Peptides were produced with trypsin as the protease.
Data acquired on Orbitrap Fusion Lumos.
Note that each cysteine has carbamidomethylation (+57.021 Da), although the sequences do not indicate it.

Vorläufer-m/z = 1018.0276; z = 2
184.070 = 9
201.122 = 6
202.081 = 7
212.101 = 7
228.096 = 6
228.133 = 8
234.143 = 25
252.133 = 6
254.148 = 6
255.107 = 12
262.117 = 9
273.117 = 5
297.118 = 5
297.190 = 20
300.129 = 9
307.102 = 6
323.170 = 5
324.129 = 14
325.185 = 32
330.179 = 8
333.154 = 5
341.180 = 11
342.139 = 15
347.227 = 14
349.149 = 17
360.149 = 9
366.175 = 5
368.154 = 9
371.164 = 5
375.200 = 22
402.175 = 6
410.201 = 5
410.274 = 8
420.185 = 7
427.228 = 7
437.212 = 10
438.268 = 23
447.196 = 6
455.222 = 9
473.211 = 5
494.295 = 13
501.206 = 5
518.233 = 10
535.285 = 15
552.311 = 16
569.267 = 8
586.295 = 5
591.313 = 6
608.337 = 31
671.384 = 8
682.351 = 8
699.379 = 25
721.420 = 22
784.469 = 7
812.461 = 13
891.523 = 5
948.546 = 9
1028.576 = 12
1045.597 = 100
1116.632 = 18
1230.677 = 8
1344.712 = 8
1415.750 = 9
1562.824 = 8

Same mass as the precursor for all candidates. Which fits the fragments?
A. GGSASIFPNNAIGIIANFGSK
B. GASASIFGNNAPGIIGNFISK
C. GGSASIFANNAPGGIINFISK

(C)
The matched b and y ions number 6 for A, 10 for B and 16 for C.

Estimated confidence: 99%
Peaks accounted for:
  234.143 y2
  347.227 y3
  494.295 y4
  608.337 y5
  721.420 y6
  891.523 y8
  948.546 y9
  1045.597 y10
  1116.632 y11
  1230.677 y12
  1344.712 y13
  1415.750 y14
  1562.824 y15
  202.081 b3
  273.117 b4
  360.149 b5
  591.313 y5-NH3
  1028.576 y10-NH3
  699.379 y14-H2O++
  184.070 b3-H2O
  255.107 b4-H2O
  342.139 b5-H2O
  455.222 b6-H2O
  201.122 internal-SI
  212.101 internal-PGG
  228.133 internal-IN
  262.117 internal-NF
  300.129 internal-ANN
  325.185 internal-PGGI
  333.154 internal-FAN
  371.164 internal-ANNA
  375.200 internal-INF
  438.268 internal-PGGII
  447.196 internal-FANN
  552.311 internal-PGGIIN